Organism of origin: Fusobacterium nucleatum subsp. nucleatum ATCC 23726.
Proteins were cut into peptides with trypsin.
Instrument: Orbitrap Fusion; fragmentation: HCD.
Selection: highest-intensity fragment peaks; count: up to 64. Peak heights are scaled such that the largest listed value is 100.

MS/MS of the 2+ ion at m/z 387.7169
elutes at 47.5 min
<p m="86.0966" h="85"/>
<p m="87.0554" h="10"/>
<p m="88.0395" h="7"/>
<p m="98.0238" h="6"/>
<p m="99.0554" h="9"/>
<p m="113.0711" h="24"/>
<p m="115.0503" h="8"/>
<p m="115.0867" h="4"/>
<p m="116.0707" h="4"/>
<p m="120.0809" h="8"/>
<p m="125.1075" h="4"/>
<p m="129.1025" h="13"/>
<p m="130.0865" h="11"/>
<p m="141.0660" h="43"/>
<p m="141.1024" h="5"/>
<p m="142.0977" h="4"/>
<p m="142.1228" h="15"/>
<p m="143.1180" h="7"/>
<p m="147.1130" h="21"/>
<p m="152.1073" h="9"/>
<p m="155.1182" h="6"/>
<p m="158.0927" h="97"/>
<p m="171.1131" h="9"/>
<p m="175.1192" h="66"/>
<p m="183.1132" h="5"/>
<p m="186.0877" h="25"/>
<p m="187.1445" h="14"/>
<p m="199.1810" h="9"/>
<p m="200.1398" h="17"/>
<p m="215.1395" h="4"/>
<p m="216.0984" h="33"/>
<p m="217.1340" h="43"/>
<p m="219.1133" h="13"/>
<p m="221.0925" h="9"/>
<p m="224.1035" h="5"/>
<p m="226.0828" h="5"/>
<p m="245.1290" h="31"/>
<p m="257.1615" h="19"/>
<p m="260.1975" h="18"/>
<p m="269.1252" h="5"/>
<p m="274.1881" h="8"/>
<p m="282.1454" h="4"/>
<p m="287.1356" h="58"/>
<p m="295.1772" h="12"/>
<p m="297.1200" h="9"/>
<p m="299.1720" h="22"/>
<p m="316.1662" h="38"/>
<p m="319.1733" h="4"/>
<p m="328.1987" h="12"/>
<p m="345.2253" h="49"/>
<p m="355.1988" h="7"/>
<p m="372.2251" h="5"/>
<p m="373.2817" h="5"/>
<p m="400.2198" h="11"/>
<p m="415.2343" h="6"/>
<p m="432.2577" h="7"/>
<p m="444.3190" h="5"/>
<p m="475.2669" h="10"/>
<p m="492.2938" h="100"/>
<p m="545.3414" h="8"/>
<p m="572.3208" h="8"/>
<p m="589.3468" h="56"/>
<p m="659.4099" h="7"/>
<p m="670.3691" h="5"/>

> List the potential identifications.
NAPFAVR
Confidence: near certain, 99%
Other candidates: none

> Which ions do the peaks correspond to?
175.1192: y1 | 274.1881: y2 | 345.2253: y3 | 492.2938: y4 | 589.3468: y5 | 295.1772: y5++ | 186.0877: b2 | 257.1615: y2-NH3 | 328.1987: y3-NH3 | 475.2669: y4-NH3 | 572.3208: y5-NH3 | 87.0554: a1 | 158.0927: a2 | 143.1180: int. AV-CO | 171.1131: int. AV | 217.1340: int. PF-CO | 219.1133: int. FA | 245.1290: int. PF | 316.1662: int. APF | 415.2343: int. PFAV | 120.0809: imm. F
Probably mixed in: LTNALIK, charge 2, m/z 386.75; its peaks: 147.1130: y1 | 215.1395: b2 | 260.1975: y2 | 373.2817: y3 | 400.2198: b4 | 444.3190: y4 | 659.4099: y6